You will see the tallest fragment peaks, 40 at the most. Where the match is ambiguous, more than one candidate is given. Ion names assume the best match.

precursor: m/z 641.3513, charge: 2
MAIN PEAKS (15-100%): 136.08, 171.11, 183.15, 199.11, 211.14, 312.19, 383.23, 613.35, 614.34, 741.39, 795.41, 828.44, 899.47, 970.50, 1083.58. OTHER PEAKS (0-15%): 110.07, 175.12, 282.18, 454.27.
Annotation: 175.12 is y_1, 613.35 is y_6, 741.39 is y_7, 828.44 is y_8, 899.47 is y_9, 970.50 is y_10, 1083.58 is y_11, 199.11 is b_2, 312.19 is b_3, 383.23 is b_4, 454.27 is b_5, 171.11 is a_2, 183.15 is PI-28 internal, 211.14 is PI internal, 282.18 is PIA internal
Best hit: TPIAASQPAAAQR
Est. probability: 0.99
Chemical formula: C54H92N18O18
Calculated monoisotopic mass: 1280.6837 Da
Intensity explained: 91%
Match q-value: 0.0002
Species: Caulobacter vibrioides
Neutral mass: 1280.688 Da
Termini: one end was not made by the enzyme

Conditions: Source organism: Caulobacter vibrioides. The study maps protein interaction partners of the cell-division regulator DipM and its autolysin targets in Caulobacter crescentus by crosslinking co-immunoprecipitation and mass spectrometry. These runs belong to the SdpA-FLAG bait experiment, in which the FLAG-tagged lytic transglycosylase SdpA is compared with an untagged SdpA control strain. Sample details: strain: NA1000 derivative; material: cells; extract: anti-FLAG co-immunoprecipitation after formaldehyde crosslinking. Protease for the digest: trypsin. For these measurements the instrument was Q Exactive Plus and fragmentation was done by HCD.